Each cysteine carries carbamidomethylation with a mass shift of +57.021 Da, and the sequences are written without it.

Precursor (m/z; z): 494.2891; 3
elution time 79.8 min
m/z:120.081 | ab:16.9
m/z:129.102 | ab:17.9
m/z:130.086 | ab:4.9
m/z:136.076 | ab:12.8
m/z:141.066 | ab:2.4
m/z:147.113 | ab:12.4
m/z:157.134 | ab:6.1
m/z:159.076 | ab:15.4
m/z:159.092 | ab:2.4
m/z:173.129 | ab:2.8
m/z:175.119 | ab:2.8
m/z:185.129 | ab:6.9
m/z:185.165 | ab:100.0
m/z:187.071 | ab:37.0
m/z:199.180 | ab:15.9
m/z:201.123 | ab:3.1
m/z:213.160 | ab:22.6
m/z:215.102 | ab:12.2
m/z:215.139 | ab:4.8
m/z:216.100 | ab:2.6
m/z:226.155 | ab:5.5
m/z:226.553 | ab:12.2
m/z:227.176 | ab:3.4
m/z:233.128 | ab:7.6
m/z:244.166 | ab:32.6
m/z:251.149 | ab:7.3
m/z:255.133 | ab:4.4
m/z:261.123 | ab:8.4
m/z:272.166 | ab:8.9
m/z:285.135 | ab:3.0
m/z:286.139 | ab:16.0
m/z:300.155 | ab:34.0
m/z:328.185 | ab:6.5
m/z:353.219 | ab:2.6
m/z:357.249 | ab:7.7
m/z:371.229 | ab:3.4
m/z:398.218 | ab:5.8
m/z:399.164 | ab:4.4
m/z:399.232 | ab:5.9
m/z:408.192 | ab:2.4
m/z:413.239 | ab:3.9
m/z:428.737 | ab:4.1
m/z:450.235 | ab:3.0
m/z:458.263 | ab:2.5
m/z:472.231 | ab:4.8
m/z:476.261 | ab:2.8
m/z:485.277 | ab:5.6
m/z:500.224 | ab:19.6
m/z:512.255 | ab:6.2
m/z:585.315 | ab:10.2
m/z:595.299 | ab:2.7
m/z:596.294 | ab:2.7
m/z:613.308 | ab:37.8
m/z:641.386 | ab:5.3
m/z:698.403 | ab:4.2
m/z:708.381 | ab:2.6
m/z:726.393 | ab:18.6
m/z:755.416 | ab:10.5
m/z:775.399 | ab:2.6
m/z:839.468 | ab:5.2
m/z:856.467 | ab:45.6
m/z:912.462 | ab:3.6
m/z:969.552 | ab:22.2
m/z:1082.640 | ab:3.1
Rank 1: LVDALITNFHLPK
Estimated probability: 0.99
Other possibilities: nothing close
Molecular formula: C70H113N17O18; Monoisotopic mass: 1479.8449 Da; Intensity explained: 72%; Bonds covered: 9 of 12; Precursor neutral mass: 1479.845 Da; Order taken from the database: L1-V2, N8-H10
Labelled peaks: 147.11 [y1 +K], 244.17 [y2 +P], 357.25 [y3 +L], 755.42 [y6 +NFH], 856.47 [y7 +T], 428.74 [y7^2+], 969.55 [y8 +I], 485.28 [y8^2+], 1082.64 [y9 +L], 213.16 [b2 +LV], 328.19 [b3 +D], 129.10 [y1-18], 130.09 [y1-17], 226.16 [y2-18], 185.17 [a2], 157.13 [internal-AL-28], 159.08 [internal-DA-28], 185.13 [internal-AL], 187.07 [internal-DA], 199.18 [internal-LI-28], 215.10 [internal-VD], 215.14 [internal-IT], 216.10 [internal-TN], 227.18 [internal-LI], 251.15 [internal-HL], 285.14 [internal-FH], 286.14 [internal-VDA], 300.16 [internal-DAL], 398.22 [internal-FHL], 413.24 [internal-DALI], 500.22 [internal-TNFH], 120.08 [Imm-F]

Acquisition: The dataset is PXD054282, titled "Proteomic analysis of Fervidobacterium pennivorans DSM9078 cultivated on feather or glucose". Sampled organism(s): Fervidobacterium pennivorans DSM 9078. Recorded for this sample: strain: DSM 9078; genome: CP003260. The proteins underwent trypsin digestion. What were the spectra measured on? Orbitrap Exploris 480.